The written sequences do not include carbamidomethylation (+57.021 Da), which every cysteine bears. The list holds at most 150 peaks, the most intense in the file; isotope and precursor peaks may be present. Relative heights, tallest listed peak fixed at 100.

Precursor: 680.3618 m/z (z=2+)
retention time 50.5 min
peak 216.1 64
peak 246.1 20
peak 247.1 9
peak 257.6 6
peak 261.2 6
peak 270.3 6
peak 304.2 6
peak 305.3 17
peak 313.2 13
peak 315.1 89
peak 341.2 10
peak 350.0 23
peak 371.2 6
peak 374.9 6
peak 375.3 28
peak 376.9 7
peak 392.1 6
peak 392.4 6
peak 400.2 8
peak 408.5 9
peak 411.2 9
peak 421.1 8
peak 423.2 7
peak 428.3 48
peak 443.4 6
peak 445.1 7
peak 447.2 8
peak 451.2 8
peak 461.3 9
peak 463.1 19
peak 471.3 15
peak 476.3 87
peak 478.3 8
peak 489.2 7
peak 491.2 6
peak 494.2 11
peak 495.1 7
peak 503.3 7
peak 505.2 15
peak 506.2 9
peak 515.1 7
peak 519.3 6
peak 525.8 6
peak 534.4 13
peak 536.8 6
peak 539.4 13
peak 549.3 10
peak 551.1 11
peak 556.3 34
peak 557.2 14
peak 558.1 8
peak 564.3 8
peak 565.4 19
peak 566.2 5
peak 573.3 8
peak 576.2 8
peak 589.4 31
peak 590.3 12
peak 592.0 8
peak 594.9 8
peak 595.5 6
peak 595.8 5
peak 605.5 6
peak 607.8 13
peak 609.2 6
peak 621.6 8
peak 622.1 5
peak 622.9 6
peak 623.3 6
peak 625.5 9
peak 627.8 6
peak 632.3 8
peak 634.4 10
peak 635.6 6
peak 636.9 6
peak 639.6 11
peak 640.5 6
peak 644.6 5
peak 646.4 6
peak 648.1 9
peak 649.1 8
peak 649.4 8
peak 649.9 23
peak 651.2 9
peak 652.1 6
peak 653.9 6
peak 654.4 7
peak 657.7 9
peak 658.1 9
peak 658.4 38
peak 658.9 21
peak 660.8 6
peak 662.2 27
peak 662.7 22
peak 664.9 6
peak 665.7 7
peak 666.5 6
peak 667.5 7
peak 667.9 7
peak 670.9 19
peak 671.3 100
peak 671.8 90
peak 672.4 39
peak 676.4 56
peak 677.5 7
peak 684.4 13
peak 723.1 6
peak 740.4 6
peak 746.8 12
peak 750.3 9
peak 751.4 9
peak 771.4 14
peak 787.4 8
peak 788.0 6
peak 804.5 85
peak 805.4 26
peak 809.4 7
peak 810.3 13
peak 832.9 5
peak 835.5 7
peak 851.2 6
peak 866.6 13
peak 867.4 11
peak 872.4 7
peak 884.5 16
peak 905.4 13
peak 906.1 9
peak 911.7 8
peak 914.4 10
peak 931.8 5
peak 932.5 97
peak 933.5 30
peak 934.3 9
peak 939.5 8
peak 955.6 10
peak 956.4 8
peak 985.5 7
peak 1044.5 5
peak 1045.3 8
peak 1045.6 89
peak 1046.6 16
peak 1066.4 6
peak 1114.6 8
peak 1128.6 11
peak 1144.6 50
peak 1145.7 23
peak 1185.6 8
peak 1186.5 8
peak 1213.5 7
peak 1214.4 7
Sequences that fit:
1. SQVIQQSITEAR (confidence 99%)
Formula: C56H98N18O21
Intensity explained: 49%
Backbone bonds with an ion: 10 of 11
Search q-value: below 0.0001
Species: Prymnesium parvum
Measured neutral mass: 1358.709 Da
Labelled peaks:
216.1 b(2)
246.1 y(2)
315.1 b(3)
375.3 y(3)
400.2 a(4)
411.2 b(4)-17
428.3 b(4)
476.3 y(4)
539.4 b(5)-17
556.3 b(5)
557.2 b(5) 13C
589.4 y(5)
590.3 y(5) 13C
666.5 b(6)-18
667.5 b(6)-17
671.3 precursor-18^2
676.4 y(6)
677.5 y(6) 13C
684.4 b(6)
771.4 b(7)
787.4 y(7)-17
804.5 y(7)
805.4 y(7) 13C
866.6 b(8)-18
884.5 b(8)
932.5 y(8)
933.5 y(8) 13C
985.5 b(9)
1045.6 y(9)
1046.6 y(9) 13C
1114.6 b(10)
1144.6 y(10)
1145.7 y(10) 13C
1185.6 b(11)

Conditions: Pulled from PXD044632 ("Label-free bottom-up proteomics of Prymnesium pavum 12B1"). The sample is from Prymnesium parvum. Sample details: strain: 12B1; material: lyophilized cell pellet; extract: tryptic peptides (urea/SDS lysate). Proteolytic enzyme: trypsin. Spectra from Orbitrap Fusion, fragmentation method CID. MS2 resolution: low (0.5 m/z tolerance).